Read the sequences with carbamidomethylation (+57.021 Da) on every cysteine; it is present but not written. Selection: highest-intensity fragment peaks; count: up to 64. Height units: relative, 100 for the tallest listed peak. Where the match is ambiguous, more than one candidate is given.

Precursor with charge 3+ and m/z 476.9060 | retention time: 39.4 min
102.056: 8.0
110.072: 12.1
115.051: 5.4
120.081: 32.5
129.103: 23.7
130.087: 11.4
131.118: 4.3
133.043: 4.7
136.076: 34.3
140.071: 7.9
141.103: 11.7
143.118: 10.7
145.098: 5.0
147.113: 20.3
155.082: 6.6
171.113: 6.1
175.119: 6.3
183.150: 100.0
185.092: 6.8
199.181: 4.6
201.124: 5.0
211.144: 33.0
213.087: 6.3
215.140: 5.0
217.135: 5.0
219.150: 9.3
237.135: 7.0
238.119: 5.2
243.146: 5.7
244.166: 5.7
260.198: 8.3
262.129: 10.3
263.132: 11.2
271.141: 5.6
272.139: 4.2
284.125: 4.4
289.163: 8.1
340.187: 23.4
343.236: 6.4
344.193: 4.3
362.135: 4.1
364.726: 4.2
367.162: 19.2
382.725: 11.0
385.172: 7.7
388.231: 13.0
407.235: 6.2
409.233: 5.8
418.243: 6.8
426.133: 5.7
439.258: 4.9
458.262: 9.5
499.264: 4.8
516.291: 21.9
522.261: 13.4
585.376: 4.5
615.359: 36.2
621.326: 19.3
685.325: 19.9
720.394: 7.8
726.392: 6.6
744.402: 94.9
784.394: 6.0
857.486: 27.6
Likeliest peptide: ETATK[GG]VYDM[Oxidation]LK
Confidence in the match: almost certain
Close rivals: none
Mods: a diglycine remnant of ubiquitin on K5 and oxidation on M9
Monoisotopic mass: 1427.6966 Da
Mass error: -0.3 ppm
Bond coverage: 6 of 10
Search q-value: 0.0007
Protein match: Serine-protein kinase ATM (ATM, Q13315)
Organism: Homo sapiens
Observed mass: 1427.696 Da
Peak labels: a1 (102.056), y1-H2O (129.103), y1-NH3 (130.087), Imm-Y (136.076), y1 (147.113), b2-H2O (213.087), y2 (260.198), b3-H2O (284.125), y3-CH4SO (343.236), b4-H2O (385.172), y3 (407.235), YDM[Oxidation] internal (426.133), y4-CH4SO (458.262), y4 (522.261), y5-CH4SO (621.326), y5 (685.325), y6-CH4SO (720.394), y6 (784.394)

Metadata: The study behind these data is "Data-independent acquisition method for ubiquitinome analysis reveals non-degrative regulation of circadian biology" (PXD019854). Derived from Homo sapiens. Conditions of this sample: strain: U2OS; material: cells; treatment: MG132 (proteasome inhibitor); dose: 10 µM; time: 4 h; medium: DMEM with 10% fetal bovine serum; extract: diGly (K-ε-GG) antibody enrichment; fraction: pool P1. The sample was digested using trypsin. Instrument: Q Exactive, HCD.